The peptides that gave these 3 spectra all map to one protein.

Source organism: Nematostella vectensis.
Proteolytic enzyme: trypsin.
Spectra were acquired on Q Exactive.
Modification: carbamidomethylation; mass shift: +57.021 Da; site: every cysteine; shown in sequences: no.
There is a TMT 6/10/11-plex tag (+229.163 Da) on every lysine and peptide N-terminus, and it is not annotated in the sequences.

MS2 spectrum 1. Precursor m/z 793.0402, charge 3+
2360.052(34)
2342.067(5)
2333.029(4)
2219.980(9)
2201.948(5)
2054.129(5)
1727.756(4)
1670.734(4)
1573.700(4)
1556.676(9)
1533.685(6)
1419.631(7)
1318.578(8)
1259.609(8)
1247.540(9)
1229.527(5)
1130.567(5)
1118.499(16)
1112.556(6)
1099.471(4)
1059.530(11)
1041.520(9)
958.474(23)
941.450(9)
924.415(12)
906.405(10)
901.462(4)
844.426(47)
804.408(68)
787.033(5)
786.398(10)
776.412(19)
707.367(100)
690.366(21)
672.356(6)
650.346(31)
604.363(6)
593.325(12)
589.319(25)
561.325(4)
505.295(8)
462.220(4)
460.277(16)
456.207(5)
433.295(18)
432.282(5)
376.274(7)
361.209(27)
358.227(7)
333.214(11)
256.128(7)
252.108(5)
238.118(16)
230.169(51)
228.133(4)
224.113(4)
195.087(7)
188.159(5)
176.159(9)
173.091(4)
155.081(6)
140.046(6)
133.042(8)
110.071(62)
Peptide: MVETNPGTAECNHGGCGK
How sure: near certain
Peak labels:
2360.052(34) <unknown>
2342.067(5) <unknown>
2333.029(4) <unknown>
2219.980(9) <unknown>
2201.948(5) <unknown>
2054.129(5) <unknown>
1727.756(4) <b14>
1670.734(4) <b13>
1573.700(4) <y13>
1556.676(9) <y13-NH3>
1533.685(6) <b12>
1419.631(7) <b11>
1318.578(8) <y10>
1259.609(8) <b10>
1247.540(9) <y9>
1229.527(5) <y9-H2O>
1130.567(5) <b9>
1118.499(16) <y8>
1112.556(6) <b9-H2O>
1099.471(4) <unknown>
1059.530(11) <b8>
1041.520(9) <b8-H2O>
958.474(23) <b7>
941.450(9) <b7-NH3>
924.415(12) <unknown>
906.405(10) <unknown>
901.462(4) <b6>
844.426(47) <y6>
804.408(68) <b5>
787.033(5) <p-H2O+++>
786.398(10) <b5-H2O>
776.412(19) <a5>
707.367(100) <y5>
690.366(21) <b4>
672.356(6) <b4-H2O>
650.346(31) <y4>
604.363(6) <unknown>
593.325(12) <y3>
589.319(25) <b3>
561.325(4) <a3>
505.295(8) <unknown>
462.220(4) <unknown>
460.277(16) <b2>
456.207(5) <internal PGTAE>
433.295(18) <y2>
432.282(5) <a2>
376.274(7) <y1>
361.209(27) <b1>
358.227(7) <unknown>
333.214(11) <a1>
256.128(7) <internal PGT>
252.108(5) <internal NH>
238.118(16) <internal PGT-H2O>
230.169(51) <intact tag>
228.133(4) <unknown>
224.113(4) <internal NH-CO>
195.087(7) <internal HG>
188.159(5) <unknown>
176.159(9) <unknown>
173.091(4) <internal TA>
155.081(6) <internal PG>
140.046(6) <unknown>
133.042(8) <imm. C(cam)>
110.071(62) <imm. H>

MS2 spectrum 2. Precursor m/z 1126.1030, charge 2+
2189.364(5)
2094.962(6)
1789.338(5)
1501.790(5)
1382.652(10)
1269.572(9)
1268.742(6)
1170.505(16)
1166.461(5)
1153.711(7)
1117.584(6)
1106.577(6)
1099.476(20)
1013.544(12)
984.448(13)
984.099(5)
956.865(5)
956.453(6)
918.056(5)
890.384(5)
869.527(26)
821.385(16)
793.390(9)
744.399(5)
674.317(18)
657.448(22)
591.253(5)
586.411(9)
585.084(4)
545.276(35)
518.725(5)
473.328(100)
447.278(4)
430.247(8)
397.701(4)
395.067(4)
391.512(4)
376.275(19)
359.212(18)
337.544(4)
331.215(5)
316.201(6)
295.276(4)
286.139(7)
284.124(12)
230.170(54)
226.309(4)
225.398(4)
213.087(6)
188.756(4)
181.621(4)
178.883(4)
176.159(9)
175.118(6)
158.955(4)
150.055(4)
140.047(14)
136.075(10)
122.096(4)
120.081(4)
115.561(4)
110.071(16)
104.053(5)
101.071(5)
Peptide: EADEFYN[Deamidated]AVIPDALPK
How sure: near certain
Peak labels:
2189.364(5) <unknown>
2094.962(6) <unknown>
1789.338(5) <unknown>
1501.790(5) <unknown>
1382.652(10) <b10>
1269.572(9) <b9>
1268.742(6) <unknown>
1170.505(16) <b8>
1166.461(5) <unknown>
1153.711(7) <unknown>
1117.584(6) <p-NH3++>
1106.577(6) <unknown>
1099.476(20) <b7>
1013.544(12) <unknown>
984.448(13) <b6>
984.099(5) <unknown>
956.865(5) <unknown>
956.453(6) <a6>
918.056(5) <unknown>
890.384(5) <unknown>
869.527(26) <y6>
821.385(16) <b5>
793.390(9) <a5>
744.399(5) <unknown>
674.317(18) <b4>
657.448(22) <y4>
591.253(5) <unknown>
586.411(9) <y3>
585.084(4) <unknown>
545.276(35) <b3>
518.725(5) <unknown>
473.328(100) <y2>
447.278(4) <unknown>
430.247(8) <b2>
397.701(4) <unknown>
395.067(4) <unknown>
391.512(4) <unknown>
376.275(19) <y1>
359.212(18) <b1>
337.544(4) <unknown>
331.215(5) <a1>
316.201(6) <unknown>
295.276(4) <unknown>
286.139(7) <internal N[Deamidated]AV>
284.124(12) <internal PDA>
230.170(54) <intact tag>
226.309(4) <unknown>
225.398(4) <unknown>
213.087(6) <internal PD>
188.756(4) <unknown>
181.621(4) <unknown>
178.883(4) <unknown>
176.159(9) <unknown>
175.118(6) <unknown>
158.955(4) <unknown>
150.055(4) <unknown>
140.047(14) <unknown>
136.075(10) <imm. Y>
122.096(4) <unknown>
120.081(4) <imm. F>
115.561(4) <unknown>
110.071(16) <unknown>
104.053(5) <unknown>
101.071(5) <unknown>

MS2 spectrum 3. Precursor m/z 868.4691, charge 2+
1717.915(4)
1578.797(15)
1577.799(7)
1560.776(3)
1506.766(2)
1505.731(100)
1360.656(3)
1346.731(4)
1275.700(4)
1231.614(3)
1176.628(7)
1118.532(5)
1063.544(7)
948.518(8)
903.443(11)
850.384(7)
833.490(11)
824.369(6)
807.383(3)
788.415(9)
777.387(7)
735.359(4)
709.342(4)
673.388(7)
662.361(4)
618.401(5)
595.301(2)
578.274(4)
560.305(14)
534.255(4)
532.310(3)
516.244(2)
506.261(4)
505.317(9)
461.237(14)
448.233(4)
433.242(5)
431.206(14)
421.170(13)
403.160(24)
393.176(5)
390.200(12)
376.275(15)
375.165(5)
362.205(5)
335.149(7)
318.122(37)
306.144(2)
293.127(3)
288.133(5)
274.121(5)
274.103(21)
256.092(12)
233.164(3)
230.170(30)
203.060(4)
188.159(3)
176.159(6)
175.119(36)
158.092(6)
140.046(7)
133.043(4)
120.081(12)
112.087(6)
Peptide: CAVIDDSQIEK
How sure: near certain
Peak labels:
1717.915(4) <unknown>
1578.797(15) <unknown>
1577.799(7) <unknown>
1560.776(3) <unknown>
1506.766(2) <unknown>
1505.731(100) <unknown>
1360.656(3) <b10>
1346.731(4) <y10>
1275.700(4) <y9>
1231.614(3) <b9>
1176.628(7) <y8>
1118.532(5) <b8>
1063.544(7) <y7>
948.518(8) <y6>
903.443(11) <b6>
850.384(7) <unknown>
833.490(11) <y5>
824.369(6) <unknown>
807.383(3) <unknown>
788.415(9) <b5>
777.387(7) <unknown>
735.359(4) <unknown>
709.342(4) <unknown>
673.388(7) <b4>
662.361(4) <unknown>
618.401(5) <y3>
595.301(2) <unknown>
578.274(4) <unknown>
560.305(14) <b3>
534.255(4) <unknown>
532.310(3) <a3>
516.244(2) <unknown>
506.261(4) <unknown>
505.317(9) <y2>
461.237(14) <b2>
448.233(4) <unknown>
433.242(5) <a2>
431.206(14) <unknown>
421.170(13) <unknown>
403.160(24) <unknown>
393.176(5) <unknown>
390.200(12) <b1>
376.275(15) <y1>
375.165(5) <unknown>
362.205(5) <a1>
335.149(7) <unknown>
318.122(37) <unknown>
306.144(2) <unknown>
293.127(3) <unknown>
288.133(5) <unknown>
274.121(5) <unknown>
274.103(21) <unknown>
256.092(12) <unknown>
233.164(3) <unknown>
230.170(30) <intact tag>
203.060(4) <unknown>
188.159(3) <unknown>
176.159(6) <unknown>
175.119(36) <unknown>
158.092(6) <unknown>
140.046(7) <unknown>
133.043(4) <imm. C(cam)>
120.081(12) <unknown>
112.087(6) <unknown>

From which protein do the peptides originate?
Mannosylglycerate hydrolase MGH1-like glycoside hydrolase domain-containing protein (NEMVEDRAFT_v1g208515, A7S8Q7).

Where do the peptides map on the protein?
MVETNPGTAECNHGGCGK (241-258), EADEFYNAVIPDALPK (368-383), CAVIDDSQIEK (687-697).

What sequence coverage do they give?
5% of the sequence (45 out of 918 residues).